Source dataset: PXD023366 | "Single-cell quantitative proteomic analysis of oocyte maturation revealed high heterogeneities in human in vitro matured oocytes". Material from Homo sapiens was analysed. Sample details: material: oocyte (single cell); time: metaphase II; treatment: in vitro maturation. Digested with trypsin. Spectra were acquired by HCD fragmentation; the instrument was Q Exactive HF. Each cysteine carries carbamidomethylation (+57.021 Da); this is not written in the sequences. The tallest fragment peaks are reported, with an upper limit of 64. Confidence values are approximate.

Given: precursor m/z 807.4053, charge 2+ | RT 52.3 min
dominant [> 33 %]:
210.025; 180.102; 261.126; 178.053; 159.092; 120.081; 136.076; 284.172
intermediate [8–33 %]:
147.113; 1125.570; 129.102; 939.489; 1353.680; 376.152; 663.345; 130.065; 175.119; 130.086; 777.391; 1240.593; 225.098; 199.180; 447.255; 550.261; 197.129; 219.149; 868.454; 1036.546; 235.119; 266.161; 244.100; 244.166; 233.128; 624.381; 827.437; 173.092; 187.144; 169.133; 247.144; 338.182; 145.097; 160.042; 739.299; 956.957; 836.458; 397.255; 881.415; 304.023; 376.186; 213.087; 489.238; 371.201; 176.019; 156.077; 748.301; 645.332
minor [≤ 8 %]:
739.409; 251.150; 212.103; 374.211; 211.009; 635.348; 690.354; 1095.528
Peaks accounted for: {"129.10": "y1-H2O+", "130.09": "y1-NH3+", "147.11": "y1+", "159.09": "imm(W)", "197.13": "b2-CH4SO+", "261.13": "b2+", "266.16": "y2-H2O+", "284.17": "y2+", "374.21": "b3+", "376.15": "internal M[Oxidation]LD", "397.26": "y3+", "489.24": "b4+", "624.38": "y5+", "739.41": "y6+", "868.45": "y7+", "939.49": "y8+", "1125.57": "y9+", "1240.59": "y10+", "1353.68": "y11+"}
Best candidate: LM[Oxidation]LDWAEDNLIHK
ID confidence: 99%
Calculated mass: 1612.7919 Da
Explained intensity: 36%
Bond coverage: 10 of 12
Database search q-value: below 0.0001
Species: Homo sapiens
Neutral mass: 1612.796 Da